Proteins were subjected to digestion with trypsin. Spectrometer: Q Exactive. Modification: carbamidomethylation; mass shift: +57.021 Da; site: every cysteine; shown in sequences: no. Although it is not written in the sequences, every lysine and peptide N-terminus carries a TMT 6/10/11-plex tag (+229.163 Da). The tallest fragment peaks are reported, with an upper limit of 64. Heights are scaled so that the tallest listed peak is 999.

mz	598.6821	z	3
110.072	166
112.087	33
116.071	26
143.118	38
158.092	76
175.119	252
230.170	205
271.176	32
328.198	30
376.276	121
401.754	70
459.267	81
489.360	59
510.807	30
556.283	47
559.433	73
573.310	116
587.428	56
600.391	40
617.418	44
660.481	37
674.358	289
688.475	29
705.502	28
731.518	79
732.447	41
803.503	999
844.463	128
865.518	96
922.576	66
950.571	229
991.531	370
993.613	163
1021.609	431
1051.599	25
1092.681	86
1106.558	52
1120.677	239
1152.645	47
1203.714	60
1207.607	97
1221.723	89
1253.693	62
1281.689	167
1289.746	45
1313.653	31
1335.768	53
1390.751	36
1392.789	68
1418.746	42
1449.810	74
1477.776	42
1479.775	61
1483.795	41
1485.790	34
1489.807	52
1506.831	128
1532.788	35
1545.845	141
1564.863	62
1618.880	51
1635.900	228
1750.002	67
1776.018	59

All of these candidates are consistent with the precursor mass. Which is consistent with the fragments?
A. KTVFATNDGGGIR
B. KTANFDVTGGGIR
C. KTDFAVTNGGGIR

C

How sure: 99%
Peaks accounted for: 803.503 b3+, 1021.609 b5+, 991.531 y10+, 674.358 y7+, 175.119 y1+, 1120.677 b6+, 950.571 b4+, 230.170 cleaved tag, 993.613 a5+, 1506.831 b11+, 844.463 y9+, 573.310 y6+, 1207.607 y12+, 1221.723 b7+, 1092.681 a6+, 459.267 y5+, 158.092 y1-NH3+, 1449.810 b10+, 559.433 a1+, 1392.789 b9+, 922.576 a4+, 1203.714 b7-H2O+, 587.428 b1+, 1335.768 b8+, 1106.558 y11+, 1489.807 b11-NH3+, 556.283 y6-NH3+, 660.481 a2+, 112.087 imm(R-NH3), 271.176 y2-NH3+, 328.198 y3-NH3+, 688.475 b2+